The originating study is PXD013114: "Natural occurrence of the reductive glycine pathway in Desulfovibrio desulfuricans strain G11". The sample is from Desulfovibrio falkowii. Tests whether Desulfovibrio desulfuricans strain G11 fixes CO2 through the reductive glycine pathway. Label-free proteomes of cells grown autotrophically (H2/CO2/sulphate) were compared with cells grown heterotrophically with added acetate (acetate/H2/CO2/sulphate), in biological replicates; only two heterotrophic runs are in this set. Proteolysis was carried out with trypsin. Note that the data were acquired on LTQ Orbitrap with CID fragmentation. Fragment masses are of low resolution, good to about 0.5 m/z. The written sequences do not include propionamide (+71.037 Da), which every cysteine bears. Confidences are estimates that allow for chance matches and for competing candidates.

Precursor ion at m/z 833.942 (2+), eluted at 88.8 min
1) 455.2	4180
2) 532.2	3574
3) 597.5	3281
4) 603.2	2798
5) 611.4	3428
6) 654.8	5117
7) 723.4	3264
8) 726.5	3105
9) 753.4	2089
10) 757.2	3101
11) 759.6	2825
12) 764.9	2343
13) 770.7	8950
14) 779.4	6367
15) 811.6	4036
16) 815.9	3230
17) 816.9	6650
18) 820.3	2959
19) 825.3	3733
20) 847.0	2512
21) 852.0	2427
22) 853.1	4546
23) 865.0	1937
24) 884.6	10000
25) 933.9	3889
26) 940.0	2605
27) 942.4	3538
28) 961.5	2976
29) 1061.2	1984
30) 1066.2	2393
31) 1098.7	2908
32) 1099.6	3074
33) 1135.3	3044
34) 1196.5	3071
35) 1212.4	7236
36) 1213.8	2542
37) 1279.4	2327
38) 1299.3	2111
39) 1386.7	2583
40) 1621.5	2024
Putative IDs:
#1 [Acetyl]-SLVINHNLMAANTAR, secure
PTMs: acetylation on the N-terminus; Theoretical neutral mass: 1665.8621 Da; Intensity explained: 21%; Cleavages seen: 6 of 14; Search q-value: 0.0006; Observed mass: 1665.869 Da
Peak labels:
1212.4  y11+
455.2  b4+
532.2  y5+
1135.3  b10+
961.5  y9+
820.3  b7+
1098.7  y10+
603.2  y6+